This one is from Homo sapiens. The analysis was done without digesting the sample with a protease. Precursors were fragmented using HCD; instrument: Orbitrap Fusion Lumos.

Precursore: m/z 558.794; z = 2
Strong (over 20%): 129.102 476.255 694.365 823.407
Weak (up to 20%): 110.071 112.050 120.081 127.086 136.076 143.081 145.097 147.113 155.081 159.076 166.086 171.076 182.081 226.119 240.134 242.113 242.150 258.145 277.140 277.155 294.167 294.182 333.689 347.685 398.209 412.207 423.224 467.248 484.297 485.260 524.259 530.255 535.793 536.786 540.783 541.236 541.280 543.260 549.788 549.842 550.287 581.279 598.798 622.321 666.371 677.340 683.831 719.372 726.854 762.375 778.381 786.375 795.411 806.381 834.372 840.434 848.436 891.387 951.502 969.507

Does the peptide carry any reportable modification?
Negative.

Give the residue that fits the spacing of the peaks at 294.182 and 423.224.
The residue mass of glutamate (E) is 129.043, which matches the gap of 129.042.

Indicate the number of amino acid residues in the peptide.
9 amino acid residues.

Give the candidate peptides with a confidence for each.
HRTEGLEKF [very strong, 99%]

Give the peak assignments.
166.086 y1
294.182 y2
423.224 y3
294.167 b2
524.259 b4
581.279 b5
694.365 b6
347.685 b6^2
823.407 b7
412.207 b7^2
951.502 b8
476.255 b8^2
277.155 y2-NH3
277.140 b2-NH3
677.340 b6-NH3
806.381 b7-NH3
467.248 b8-H2O^2
666.371 a6
795.411 a7
549.788 parent-H2O^2
240.134 EK-H2O internal
258.145 EK internal
110.071 immonium H
120.081 immonium F
550.287 parent-H2O^2 iso1